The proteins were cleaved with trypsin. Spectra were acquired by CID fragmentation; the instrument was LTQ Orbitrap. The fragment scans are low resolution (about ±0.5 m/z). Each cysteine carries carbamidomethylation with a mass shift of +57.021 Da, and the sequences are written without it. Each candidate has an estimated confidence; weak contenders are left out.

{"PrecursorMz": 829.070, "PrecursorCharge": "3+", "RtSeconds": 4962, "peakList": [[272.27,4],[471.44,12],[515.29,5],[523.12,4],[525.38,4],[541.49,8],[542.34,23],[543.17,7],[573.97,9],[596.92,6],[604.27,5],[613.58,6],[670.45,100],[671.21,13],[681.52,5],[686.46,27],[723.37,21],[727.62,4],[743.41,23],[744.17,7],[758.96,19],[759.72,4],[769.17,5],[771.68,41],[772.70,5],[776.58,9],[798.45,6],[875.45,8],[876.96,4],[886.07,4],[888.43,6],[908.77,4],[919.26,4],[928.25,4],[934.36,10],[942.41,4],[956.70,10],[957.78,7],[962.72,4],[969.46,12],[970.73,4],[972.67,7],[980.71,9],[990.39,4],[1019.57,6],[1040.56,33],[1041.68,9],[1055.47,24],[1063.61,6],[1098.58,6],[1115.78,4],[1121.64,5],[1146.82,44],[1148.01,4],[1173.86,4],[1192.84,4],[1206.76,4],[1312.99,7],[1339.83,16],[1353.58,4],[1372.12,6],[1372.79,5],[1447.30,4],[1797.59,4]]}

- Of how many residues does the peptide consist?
  It has 23 residues.

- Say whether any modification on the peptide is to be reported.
  No, nothing to report.

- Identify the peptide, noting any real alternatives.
  1. FPDQRPEVAPSDPDYTGAAAQPR: 0.90

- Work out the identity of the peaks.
  y(2) 272.27, y(4) 471.44, y(5) 542.34, y(5)+i 543.17, y(11)²⁺ 573.97, y(7) 670.45, y(14)²⁺ or b(6)-H2O 723.37, y(15)²⁺ 758.96, y(8) 771.68, y(8)+i 772.70, b(14)²⁺ 776.58, b(16)²⁺ 908.77, y(9) 934.36, b(8) 969.46, b(18)²⁺ 972.67, b(9) 1040.56, b(9)+i 1041.68, y(20)²⁺ 1063.61, b(21)-H2O²⁺ 1098.58, y(11) 1146.82, y(11)+i 1148.01, b(11)-H2O 1206.76, b(12) 1339.83

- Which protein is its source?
  Rabphilin-3A (RPH3A, Q06846), residues 315 to 337.